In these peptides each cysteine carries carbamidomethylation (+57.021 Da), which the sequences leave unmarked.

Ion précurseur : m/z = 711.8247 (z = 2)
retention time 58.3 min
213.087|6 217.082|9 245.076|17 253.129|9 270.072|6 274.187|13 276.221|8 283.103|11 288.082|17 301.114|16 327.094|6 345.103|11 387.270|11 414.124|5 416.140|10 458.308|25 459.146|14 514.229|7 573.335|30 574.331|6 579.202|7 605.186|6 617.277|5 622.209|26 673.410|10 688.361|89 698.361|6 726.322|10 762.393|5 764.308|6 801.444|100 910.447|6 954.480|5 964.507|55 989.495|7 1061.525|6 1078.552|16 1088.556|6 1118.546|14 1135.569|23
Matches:
1. (carb)-DEGNYLDDALVR - high, 99%
Modifications: carbamylation on the N-terminus
Chemical formula: C59H91N17O24
Explained intensity: 77%
Cleavages seen: 9 of 11
Precursor neutral mass: 1421.635 Da
Order not fixed by the main ion series: D1-E2, V11-R12
Assignments:
y2 274.187
y3 387.270
y4 458.308
y5 573.335
y6 688.361
y7 801.444
y8 964.507
y9 1078.552
y10 1135.569
b2 288.082
b3 345.103
b4 459.146
b5 622.209
y9-NH3 1061.525
y10-NH3 1118.546
b2-H2O 270.072
b3-H2O 327.094
b5-NH3 605.186
int. EGN-H2O 283.103
int. EGN 301.114

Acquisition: This one is from Homo sapiens. Conditions of this sample: strain: BT-474; material: cultured breast cancer cells; extract: full proteome, hydrophilic strong anion exchange fractionation; fraction: 22. The protease used was trypsin. MS/MS fragmentation: HCD.